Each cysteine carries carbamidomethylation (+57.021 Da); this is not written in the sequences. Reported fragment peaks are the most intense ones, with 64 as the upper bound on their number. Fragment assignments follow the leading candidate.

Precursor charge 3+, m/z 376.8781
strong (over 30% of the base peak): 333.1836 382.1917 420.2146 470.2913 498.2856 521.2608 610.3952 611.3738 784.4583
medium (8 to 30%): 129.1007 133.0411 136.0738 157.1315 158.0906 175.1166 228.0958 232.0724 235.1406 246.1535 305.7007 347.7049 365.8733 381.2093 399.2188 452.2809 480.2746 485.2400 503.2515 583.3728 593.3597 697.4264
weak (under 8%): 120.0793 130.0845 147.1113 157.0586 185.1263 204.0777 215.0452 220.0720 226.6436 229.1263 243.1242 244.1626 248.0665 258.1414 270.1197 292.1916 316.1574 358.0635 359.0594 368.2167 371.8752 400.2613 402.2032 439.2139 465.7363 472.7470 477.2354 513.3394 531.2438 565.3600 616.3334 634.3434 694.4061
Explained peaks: y1 +K at 147.1113; y2 +P at 244.1626; y3 +R at 400.2613; y4 +L at 513.3394; y5 +P at 610.3952; y5^2+ at 305.7007; y6 +S at 697.4264; y7 +S at 784.4583; y8^2+ +C at 472.7470; b2 +IA at 185.1263; y1-H2O at 129.1007; y1-NH3 at 130.0845; a2 at 157.1315; imm C(cam) at 133.0411
Interpretation: IACSSPLRPK
Chance of being right: 0.99
Modifications: only the fixed ones
Calculated mass: 1127.6121 Da
Share of listed intensity explained: 19%
Residues whose order the peaks leave open: I1-A2

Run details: RNA-centric pull-down of plant proteins with RNA fragment baits; proteomic LC-MS/MS on an Orbitrap Exploris 480. The sample: organism: Nicotiana benthamiana. Proteins were digested with trypsin. Fragment spectra were generated by HCD and measured on Orbitrap Exploris 480.